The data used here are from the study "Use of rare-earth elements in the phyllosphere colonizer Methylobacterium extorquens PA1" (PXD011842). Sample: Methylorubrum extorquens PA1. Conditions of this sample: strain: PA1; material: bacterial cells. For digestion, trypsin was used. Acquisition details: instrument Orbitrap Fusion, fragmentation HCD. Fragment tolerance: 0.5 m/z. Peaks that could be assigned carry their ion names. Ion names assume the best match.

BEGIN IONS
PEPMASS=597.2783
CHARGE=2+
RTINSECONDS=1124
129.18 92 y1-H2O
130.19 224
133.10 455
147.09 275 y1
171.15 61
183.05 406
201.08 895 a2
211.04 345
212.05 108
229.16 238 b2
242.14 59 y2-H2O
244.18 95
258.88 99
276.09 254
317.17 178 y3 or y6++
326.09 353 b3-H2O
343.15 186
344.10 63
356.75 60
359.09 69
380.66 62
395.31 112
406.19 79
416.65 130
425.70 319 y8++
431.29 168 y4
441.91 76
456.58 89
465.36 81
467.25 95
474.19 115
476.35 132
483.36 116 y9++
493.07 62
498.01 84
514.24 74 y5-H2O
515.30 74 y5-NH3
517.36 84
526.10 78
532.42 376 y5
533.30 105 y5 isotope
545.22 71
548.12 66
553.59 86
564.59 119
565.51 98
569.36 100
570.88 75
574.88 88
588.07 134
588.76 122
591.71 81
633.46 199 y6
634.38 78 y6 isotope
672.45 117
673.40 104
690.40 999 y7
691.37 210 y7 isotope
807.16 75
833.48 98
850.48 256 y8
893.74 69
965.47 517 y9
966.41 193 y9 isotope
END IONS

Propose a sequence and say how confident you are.
#1 EVDC[Carbamidomethyl]GTTNGIK	99%

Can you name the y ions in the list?
y1, y4, y5, y6, y7, y8 and y9.

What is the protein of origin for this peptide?
DNA-directed RNA polymerase subunit beta' (rpoC, A9W8N9), residues 817 to 827.

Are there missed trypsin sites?
No.